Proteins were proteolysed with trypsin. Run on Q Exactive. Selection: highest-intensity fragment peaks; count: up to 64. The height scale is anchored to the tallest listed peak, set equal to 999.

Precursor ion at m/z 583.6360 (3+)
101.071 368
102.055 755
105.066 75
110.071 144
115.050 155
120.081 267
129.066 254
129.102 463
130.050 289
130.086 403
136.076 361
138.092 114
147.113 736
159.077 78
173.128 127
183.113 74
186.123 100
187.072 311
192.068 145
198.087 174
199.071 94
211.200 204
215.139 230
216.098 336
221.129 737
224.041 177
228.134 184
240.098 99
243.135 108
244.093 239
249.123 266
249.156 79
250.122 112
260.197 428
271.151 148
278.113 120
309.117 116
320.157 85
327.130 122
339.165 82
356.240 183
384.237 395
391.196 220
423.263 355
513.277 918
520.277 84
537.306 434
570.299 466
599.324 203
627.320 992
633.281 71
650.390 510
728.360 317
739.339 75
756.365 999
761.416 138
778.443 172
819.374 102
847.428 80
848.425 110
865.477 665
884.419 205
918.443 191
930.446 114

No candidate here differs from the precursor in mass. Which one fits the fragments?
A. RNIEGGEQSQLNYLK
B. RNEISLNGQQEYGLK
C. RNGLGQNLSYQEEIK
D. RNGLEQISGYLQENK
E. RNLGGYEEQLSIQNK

Option A: RNIEGGEQSQLNYLK. In terms of matched b and y ions, the counts are 14 for A, 4 for B, 4 for C, 4 for D and 4 for E.

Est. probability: 99%
Peak identities: imm(Q) at 101.071; imm(E) at 102.055; internal-GG at 115.050; y1-H2O at 129.102; y1-NH3 at 130.086; imm(Y) at 136.076; y1 at 147.113; internal-EG-CO at 159.077; internal-EG at 187.072; internal-QS-H2O at 198.087; internal-IE-CO at 215.139; internal-QS at 216.098; internal-NI at 228.134; internal-IE at 243.135; internal-EGG at 244.093; y2 at 260.197; b2 at 271.151; internal-NY at 278.113; a3 at 356.240; b3 at 384.237; internal-LNY at 391.196; y3 at 423.263; b4 at 513.277; y4-NH3 at 520.277; y4 at 537.306; b5 at 570.299; a6 at 599.324; b6 at 627.320; y5 at 650.390; b7-NH3 at 739.339; b7 at 756.365; y6-NH3 at 761.416; y6 at 778.443; y7 at 865.477; b8 at 884.419